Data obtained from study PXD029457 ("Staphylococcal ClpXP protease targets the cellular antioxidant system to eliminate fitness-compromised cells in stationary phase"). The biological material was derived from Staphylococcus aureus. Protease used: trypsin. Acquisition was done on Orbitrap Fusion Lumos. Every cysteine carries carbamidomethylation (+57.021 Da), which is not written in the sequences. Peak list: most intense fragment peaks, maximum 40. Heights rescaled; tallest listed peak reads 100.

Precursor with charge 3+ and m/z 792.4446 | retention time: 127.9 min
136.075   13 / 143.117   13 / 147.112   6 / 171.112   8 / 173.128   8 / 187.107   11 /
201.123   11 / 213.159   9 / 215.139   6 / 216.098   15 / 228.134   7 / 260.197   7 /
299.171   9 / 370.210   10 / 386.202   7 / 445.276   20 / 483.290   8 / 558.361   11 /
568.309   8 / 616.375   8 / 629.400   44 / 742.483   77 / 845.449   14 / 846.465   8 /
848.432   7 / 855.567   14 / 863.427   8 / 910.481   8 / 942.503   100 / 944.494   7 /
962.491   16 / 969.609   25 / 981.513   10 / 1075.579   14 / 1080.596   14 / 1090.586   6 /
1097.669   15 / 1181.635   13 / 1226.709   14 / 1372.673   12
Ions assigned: y1 +K = 147.112, y2 +L = 260.197, y4 +NA = 445.276, y5 +I = 558.361, y6 +A = 629.400, y7 +I = 742.483, y8 +I = 855.567, y9 +N = 969.609, y10 +Q = 1097.669, y11 +E = 1226.709, b2 +GI = 171.112, b4 +NT = 386.202, b6-H2O = 568.309, a2 = 143.117, int. SL-CO = 173.128, int. SL = 201.123, int. NT = 216.098, int. IN = 228.134, int. AIN = 299.171, int. AINA = 370.210, Imm-Y = 136.075
Match: GINTSLSLYSLEQNIIAINALK
Certainty: 0.99
Also possible: none close
Modified residues: none | Formula: C106H179N27O34 | Theoretical neutral mass: 2374.3108 Da | Bonds covered: 12 of 21 | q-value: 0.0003